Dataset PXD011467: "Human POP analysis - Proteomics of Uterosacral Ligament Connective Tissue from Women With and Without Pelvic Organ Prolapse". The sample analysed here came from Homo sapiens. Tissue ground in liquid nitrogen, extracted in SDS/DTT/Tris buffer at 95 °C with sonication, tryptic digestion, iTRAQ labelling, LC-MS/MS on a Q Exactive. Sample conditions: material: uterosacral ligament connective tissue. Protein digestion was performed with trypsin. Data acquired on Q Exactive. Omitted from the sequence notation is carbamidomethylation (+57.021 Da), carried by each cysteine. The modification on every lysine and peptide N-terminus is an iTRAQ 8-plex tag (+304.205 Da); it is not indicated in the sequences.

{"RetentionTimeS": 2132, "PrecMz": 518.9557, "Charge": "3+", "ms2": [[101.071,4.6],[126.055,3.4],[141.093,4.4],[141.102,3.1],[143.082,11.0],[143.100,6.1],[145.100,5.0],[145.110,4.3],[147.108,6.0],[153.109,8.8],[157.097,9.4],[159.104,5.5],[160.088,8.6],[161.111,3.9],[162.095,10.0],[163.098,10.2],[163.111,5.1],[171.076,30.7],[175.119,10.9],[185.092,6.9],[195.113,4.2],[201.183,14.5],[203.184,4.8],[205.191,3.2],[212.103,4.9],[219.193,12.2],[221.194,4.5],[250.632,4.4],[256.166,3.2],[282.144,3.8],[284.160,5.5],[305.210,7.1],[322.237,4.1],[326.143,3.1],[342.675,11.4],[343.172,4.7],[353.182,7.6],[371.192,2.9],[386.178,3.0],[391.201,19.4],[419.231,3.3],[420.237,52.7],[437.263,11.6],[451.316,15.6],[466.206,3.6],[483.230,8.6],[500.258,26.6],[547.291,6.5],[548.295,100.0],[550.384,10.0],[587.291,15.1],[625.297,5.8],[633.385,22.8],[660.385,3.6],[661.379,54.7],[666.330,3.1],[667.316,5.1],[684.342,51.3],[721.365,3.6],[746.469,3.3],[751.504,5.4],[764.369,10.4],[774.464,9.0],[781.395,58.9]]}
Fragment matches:
imm(Q) 101.07
internal PS-CO 157.10
y1+ 175.12
internal PS 185.09
internal PP 195.11
internal PN 212.10
y4++ 250.63
internal PPS 282.14
internal PNN 326.14
y6++ 342.68
y3-NH3+ 386.18
y7++ 391.20
b1+ 420.24
y4-NH3+ 483.23
y4+ 500.26
b2+ 548.30
y5+ 587.29
a3+ 633.39
b3+ 661.38
y6-H2O+ 666.33
y6-NH3+ 667.32
y6+ 684.34
a4+ 746.47
y7-NH3+ 764.37
b4+ 774.46
y7+ 781.40
Best hit: DQLLPPSPNNR
Probability correct: 99%
Competing matches: none
Mods: only the fixed ones | Theoretical neutral mass: 1553.8469 Da | Mass error: -1.0 ppm | Backbone bonds with an ion: 8 of 10 | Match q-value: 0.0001 | Protein: Collagen alpha-1(VI) chain (COL6A1, P12109) | Protein positions: 712-722 | Protein's organism: Homo sapiens | Observed mass: 1553.845 Da | Order not shown by the fragments: P8-N10